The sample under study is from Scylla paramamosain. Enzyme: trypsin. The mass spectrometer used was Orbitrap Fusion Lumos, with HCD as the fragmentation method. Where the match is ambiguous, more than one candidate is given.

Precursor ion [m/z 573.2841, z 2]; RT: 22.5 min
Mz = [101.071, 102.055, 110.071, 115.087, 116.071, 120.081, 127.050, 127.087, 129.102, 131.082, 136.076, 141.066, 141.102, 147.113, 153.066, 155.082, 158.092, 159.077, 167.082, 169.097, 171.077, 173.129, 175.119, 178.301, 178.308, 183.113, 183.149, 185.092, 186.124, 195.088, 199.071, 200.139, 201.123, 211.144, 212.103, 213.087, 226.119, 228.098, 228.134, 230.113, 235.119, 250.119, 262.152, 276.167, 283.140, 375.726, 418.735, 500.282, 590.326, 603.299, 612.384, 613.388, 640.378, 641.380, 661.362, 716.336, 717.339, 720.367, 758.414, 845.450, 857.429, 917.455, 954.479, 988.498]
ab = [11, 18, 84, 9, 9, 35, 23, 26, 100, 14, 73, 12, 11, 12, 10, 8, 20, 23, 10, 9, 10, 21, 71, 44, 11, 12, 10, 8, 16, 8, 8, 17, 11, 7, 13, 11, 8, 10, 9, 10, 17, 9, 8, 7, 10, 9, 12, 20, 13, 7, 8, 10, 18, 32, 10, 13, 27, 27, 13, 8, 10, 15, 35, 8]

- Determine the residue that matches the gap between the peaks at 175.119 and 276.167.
  Taking the difference yields 101.048, in agreement with threonine (T), residue mass 101.048.

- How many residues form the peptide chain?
  10 residues in total.

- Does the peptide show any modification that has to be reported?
  None.

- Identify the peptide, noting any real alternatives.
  {"ASASINYYTR": "99%"}

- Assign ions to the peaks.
  y1 175.119
y2 276.167
y5 716.336
b2 159.077
b3 230.113
y1-NH3 158.092
b2-H2O 141.066
b3-H2O 212.103
a2 131.082
immonium Y 136.076

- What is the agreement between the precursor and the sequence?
  We calculate m/z 573.2829, so the error is +2.1 ppm.

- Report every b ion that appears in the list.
  b2 and b3.